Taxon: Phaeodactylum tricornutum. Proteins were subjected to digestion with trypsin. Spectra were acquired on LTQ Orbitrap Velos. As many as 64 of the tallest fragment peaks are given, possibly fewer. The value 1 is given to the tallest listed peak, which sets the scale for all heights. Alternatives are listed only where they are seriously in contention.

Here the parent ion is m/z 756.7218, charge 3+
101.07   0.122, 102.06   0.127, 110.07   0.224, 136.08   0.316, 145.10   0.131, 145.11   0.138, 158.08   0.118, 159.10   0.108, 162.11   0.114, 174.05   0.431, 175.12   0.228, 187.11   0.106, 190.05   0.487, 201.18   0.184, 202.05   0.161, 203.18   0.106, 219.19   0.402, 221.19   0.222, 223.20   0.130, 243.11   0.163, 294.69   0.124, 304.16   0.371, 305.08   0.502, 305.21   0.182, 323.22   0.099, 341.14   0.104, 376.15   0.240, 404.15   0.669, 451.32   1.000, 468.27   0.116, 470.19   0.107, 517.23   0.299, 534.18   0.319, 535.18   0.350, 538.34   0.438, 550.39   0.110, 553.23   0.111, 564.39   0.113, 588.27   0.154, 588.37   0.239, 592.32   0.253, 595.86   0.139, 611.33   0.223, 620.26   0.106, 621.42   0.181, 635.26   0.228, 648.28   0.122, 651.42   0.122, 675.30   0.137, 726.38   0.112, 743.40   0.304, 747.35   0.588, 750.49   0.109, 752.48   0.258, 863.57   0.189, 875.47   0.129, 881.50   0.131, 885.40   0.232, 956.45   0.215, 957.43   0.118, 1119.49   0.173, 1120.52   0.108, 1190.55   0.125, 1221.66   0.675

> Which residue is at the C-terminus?
The residue is lysine (K).

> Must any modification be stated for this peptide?
Yes. Present: acetylation on the N-terminus, oxidation on M1 and an iTRAQ 8-plex tag on K18.

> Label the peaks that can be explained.
451.32 (y1), 538.34 (y2), 651.42 (y3), 752.48 (y4), 1221.66 (y8), 611.33 (y8(2+)), 190.05 (b1), 305.08 (b2), 404.15 (b3), 517.23 (b4), 588.27 (b5), 675.30 (b6), 376.15 (a3), 341.14 (internal PDQ), 470.19 (internal PDQE), 101.07 (imm Q), 102.06 (imm E), 305.21 (intact tag)

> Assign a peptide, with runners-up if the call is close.
(ac)-M(ox)DVLASSTALPDQETLSK(itraq8)
Estimated confidence: 0.99
Other possibilities: nothing close

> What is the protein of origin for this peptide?
Uncharacterized protein (PTTT1_LOCUS26709, A0A8J9SAN1), residues 1 to 18.

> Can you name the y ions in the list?
y1, y2, y3, y4 and y8.

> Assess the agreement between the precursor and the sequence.
That is an error of -3.3 ppm, since the calculated m/z is 756.7243.